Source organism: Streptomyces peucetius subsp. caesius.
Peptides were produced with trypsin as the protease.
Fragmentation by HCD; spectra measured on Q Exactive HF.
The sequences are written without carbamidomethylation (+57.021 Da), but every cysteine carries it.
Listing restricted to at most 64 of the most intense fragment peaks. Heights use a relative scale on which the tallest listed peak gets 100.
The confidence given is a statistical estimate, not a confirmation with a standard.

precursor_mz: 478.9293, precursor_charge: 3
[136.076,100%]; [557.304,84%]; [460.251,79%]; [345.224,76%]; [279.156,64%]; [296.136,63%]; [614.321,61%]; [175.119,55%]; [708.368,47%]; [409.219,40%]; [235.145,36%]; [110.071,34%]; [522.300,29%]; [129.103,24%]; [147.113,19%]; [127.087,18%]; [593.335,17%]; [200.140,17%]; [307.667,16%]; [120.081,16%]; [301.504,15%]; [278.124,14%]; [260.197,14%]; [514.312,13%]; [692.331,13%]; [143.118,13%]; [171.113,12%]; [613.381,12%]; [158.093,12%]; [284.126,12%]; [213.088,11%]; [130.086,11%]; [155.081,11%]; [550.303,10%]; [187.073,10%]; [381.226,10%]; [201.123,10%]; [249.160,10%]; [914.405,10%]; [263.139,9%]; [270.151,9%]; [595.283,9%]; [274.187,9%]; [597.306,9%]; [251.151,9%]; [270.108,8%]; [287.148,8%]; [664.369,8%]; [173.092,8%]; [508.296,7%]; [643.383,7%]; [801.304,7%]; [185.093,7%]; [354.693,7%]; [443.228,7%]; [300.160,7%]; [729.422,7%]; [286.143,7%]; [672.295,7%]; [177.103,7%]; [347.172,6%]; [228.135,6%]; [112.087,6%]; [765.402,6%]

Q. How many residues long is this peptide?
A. 14 residues long.

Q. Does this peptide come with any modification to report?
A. Negative.

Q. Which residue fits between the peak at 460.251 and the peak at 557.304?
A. Here the gap is 97.053, a match for proline (P) with its residue mass of 97.053.

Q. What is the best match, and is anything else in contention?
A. ASHILADLGPDAVR
Assignment confidence: high

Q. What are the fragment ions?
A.
m/z 175.12: y1
m/z 274.19: y2
m/z 345.22: y3
m/z 460.25: y4
m/z 557.30: y5
m/z 279.16: y5++
m/z 614.32: y6
m/z 307.67: y6++
m/z 296.14: b3
m/z 409.22: b4
m/z 522.30: b5
m/z 593.34: b6
m/z 708.37: b7
m/z 158.09: y1-NH3
m/z 443.23: y4-NH3
m/z 270.15: y5-H2O++
m/z 278.12: b3-H2O
m/z 381.23: a4
m/z 127.09: internal GP-CO
m/z 143.12: internal LG-CO
m/z 155.08: internal GP
m/z 171.11: internal LG
m/z 185.09: internal PD-CO
m/z 187.07: internal AD
m/z 213.09: internal PD
m/z 251.15: internal HI
m/z 270.11: internal GPD
m/z 284.13: internal PDA
m/z 110.07: imm. H
m/z 112.09: imm. R-NH3

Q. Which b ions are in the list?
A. b3, b4, b5, b6 and b7.

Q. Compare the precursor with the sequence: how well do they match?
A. The deviation from the calculated m/z of 478.9282 is +2.4 ppm.

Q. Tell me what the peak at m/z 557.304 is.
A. Peak m/z 557.304 -> y5: the last 5 residues (PDAVR), charge 1+.

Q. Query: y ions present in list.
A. y1, y2, y3, y4, y5 and y6.